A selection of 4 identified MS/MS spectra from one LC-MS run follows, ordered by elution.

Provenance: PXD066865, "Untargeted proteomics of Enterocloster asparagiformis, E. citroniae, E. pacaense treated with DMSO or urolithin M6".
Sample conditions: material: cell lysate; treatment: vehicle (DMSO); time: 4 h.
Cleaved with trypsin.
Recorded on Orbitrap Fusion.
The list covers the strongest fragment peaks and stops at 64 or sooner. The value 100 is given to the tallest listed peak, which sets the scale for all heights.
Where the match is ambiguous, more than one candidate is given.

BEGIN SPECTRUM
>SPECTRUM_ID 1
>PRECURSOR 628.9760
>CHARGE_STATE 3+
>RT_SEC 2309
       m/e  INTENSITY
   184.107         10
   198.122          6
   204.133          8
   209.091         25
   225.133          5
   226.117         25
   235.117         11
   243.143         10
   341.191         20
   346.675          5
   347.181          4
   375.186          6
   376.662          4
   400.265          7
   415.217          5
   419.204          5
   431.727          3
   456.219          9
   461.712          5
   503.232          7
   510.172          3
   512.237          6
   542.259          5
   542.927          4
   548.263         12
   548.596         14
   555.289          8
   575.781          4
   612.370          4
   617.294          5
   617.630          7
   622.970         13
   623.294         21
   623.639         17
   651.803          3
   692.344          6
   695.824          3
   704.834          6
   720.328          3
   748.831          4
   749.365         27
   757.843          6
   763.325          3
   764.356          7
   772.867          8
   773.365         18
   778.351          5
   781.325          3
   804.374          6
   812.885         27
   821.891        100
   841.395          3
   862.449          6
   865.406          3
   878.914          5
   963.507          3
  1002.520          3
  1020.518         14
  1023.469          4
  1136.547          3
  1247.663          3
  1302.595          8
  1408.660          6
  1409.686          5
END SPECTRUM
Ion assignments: 204.13 (y2 +GK) | 341.19 (y3 +H) | 456.22 (y4 +D) | 555.29 (y5 +V) | 692.34 (y6 +H) | 346.68 (y6++) | 749.37 (y7 +G) | 375.19 (y7++) | 862.45 (y8 +I) | 431.73 (y8++) | 963.51 (y9 +T) | 1020.52 (y10 +G) | 1247.66 (y12 +NI) | 1408.66 (y13 +C[+58.0055]) | 704.83 (y13++) | 773.37 (y14++ +H) | 821.89 (y15++ +P) | 548.26 (y15+++) | 243.14 (b2 +NK) | 376.66 (b6++) | 865.41 (b7 +I) | 461.71 (b8++ +G) | 1023.47 (b9 +T) | 512.24 (b9++) | 1136.55 (b10 +I) | 772.87 (b14++) | 841.40 (b15++ +H) | 1002.52 (y10-H2O) | 695.82 (y13-H2O++) | 812.89 (y15-H2O++) | 225.13 (b2-H2O) | 226.12 (b2-NH3) | 503.23 (b9-H2O++) | 764.36 (b14-NH3++) | 622.97 (prec-H2O+++) | 623.29 (prec-NH3+++) | 235.12 (internal PH) | 510.17 (internal PHC[+58.0055]N) | 548.60 (y15+++ isotope)
Best candidate: NKPHC[+58.0055]NIGTIGHVDHGK
How sure: probable

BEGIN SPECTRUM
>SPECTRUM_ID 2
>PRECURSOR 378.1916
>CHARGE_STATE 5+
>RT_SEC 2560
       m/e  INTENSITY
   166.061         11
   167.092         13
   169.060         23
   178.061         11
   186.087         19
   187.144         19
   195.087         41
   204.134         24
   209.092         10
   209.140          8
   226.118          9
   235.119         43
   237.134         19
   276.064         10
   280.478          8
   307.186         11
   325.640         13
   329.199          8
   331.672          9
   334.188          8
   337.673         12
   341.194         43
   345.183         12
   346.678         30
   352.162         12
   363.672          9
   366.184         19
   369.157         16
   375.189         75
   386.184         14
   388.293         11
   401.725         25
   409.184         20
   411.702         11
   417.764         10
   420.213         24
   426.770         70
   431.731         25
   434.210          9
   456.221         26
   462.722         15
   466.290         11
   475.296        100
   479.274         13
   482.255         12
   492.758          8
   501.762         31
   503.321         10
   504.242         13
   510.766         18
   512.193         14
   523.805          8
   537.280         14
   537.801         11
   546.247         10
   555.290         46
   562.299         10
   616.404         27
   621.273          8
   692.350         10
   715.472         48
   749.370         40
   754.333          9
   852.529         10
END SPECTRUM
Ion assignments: 204.13 (y2 +GK) | 341.19 (y3 +H) | 456.22 (y4 +D) | 555.29 (y5 +V) | 692.35 (y6 +H) | 346.68 (y6++) | 749.37 (y7 +G) | 375.19 (y7++) | 431.73 (y8++ +I) | 482.26 (y9++ +T) | 510.77 (y10++ +G) | 479.27 (b4) | 754.33 (b6 +C[+58.0055]N) | 434.21 (b7++ +I) | 462.72 (b8++ +G) | 537.28 (y5-H2O) | 337.67 (y6-H2O++) | 366.18 (y7-H2O++) | 501.76 (y10-H2O++) | 226.12 (b2-NH3) | 369.16 (b6-NH3++) | 504.24 (b9-H2O++) | 352.16 (internal HVD) | 409.18 (internal GHVD) | 512.19 (internal VHC[+58.0055]N)
Best candidate: NKVHC[+58.0055]NIGTIGHVDHGK
How sure: probable
Protein's organism: [Clostridium] asparagiforme
Further peaks fit a co-eluting peptide: ANPHVLDKIK (3+), giving 186.09 (b2) | 388.29 (y3) | 503.32 (y4) | 616.40 (y5) | 715.47 (y6) | 852.53 (y7)

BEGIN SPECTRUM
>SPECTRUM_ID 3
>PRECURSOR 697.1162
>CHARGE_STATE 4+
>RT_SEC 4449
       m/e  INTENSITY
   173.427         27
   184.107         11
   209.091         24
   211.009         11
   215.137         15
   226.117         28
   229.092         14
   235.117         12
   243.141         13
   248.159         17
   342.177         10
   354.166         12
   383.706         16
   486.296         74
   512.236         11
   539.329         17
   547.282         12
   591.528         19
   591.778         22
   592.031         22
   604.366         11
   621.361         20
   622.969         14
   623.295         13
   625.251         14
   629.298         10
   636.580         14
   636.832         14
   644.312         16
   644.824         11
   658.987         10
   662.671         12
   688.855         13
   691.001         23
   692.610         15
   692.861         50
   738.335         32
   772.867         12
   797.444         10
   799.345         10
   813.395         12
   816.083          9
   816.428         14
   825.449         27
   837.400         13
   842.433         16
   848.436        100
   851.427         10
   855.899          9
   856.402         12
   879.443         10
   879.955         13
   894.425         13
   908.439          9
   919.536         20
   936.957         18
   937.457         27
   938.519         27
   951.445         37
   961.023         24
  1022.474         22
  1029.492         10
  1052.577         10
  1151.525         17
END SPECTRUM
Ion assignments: 248.16 (y2 +TK) | 604.37 (y6) | 919.54 (y9 +TTL) | 621.36 (y12++ +HGK) | 825.45 (y16++) | 961.02 (y19++ +GTI) | 816.08 (y23+++) | 848.44 (y24+++ +P) | 636.58 (y24++++) | 243.14 (b2 +NK) | 512.24 (b9++) | 772.87 (b14++) | 622.97 (b17+++ +HGK) | 486.30 (y5-NH3) | 226.12 (b2-NH3) | 692.61 (prec-H2O++++) | 692.86 (prec-NH3++++) | 636.83 (y24++++ isotope)
Best candidate: NKPHC[+58.0055]NIGTIGHVDHGKTTLTAAITK
How sure: probable

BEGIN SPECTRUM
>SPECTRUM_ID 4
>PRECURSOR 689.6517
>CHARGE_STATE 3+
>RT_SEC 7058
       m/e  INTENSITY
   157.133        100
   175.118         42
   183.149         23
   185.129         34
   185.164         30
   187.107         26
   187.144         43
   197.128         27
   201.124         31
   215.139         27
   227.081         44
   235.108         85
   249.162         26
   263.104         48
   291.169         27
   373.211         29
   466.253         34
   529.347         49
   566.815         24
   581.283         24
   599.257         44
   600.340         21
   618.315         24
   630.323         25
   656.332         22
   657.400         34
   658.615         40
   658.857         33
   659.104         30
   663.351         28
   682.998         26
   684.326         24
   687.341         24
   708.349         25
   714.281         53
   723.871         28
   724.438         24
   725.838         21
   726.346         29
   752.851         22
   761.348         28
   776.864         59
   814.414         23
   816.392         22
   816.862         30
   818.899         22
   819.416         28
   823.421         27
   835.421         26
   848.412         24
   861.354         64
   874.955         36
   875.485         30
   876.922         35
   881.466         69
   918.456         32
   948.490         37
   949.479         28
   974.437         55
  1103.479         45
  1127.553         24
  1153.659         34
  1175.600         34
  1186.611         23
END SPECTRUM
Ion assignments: 175.12 (y1 +R) | 599.26 (y5) | 714.28 (y6 +D) | 861.35 (y7 +F) | 974.44 (y8 +L) | 1103.48 (y9 +E) | 725.84 (y12++ +SFL) | 761.35 (y13++ +A) | 263.10 (y4-NH3++) | 752.85 (y13-NH3++) | 816.39 (y14-H2O++) | 816.86 (y14-NH3++) | 726.35 (y12++ isotope)
Best candidate: GTTGTQASFLELFDGDHDR
How sure: probable
Mods: none; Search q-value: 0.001; Protein's organism: Enterocloster hominis